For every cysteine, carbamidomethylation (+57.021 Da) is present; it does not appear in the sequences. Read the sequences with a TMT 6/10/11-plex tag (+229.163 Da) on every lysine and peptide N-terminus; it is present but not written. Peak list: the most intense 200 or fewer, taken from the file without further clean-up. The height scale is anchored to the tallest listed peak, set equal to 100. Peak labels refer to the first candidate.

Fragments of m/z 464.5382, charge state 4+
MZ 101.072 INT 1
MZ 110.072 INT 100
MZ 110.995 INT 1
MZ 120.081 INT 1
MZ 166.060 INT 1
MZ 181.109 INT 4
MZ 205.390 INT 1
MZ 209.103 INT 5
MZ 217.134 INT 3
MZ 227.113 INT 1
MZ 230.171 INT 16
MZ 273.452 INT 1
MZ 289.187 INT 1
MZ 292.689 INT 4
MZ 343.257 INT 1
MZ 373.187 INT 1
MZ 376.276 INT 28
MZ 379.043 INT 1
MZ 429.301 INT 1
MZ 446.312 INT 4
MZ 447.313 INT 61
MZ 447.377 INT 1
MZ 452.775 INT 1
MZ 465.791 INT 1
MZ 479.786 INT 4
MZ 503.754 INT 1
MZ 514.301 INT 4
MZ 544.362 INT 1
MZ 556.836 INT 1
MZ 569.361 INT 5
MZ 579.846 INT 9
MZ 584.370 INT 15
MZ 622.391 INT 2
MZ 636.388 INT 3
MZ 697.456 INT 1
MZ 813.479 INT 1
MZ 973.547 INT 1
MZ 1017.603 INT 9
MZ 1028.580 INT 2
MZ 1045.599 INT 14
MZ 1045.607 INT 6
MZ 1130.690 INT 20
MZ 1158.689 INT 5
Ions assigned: 376.276 (y1); 447.313 (y2); 584.370 (y3); 292.689 (y3^2); 697.456 (y4); 343.257 (b1); 479.786 (b6^2); 1045.599 (b7); 1158.689 (b8); 579.846 (b8^2); 636.388 (b9^2); 429.301 (y2-H2O); 569.361 (b3-NH3); 813.479 (b5-NH3); 1028.580 (b7-NH3); 514.301 (b7-H2O^2); 1017.603 (a7); 1130.690 (a8); 181.109 (internal-HA-CO); 209.103 (internal-HA); 373.187 (internal-PFQ); 101.072 (imm Q); 110.072 (imm H); 120.081 (imm F); 230.171 (tag ion)
Call: LSRPFQSIIHAK
Assignment confidence: confident
Modified residues: only the fixed ones | Monoisotopic mass: 1854.1245 Da | Mass error: -0.5 ppm | Observed mass: 1854.124 Da

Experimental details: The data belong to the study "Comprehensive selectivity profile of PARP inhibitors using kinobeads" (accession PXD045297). Sampled organism(s): Homo sapiens. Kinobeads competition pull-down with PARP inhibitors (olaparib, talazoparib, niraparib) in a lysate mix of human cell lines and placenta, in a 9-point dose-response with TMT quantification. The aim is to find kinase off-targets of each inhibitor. Recorded for this sample: material: lysate mix of HEK293, K-562, HepG2 cells and placenta; method: kinobeads pull-down, TMT labelled. The protein sample was treated with trypsin for digestion.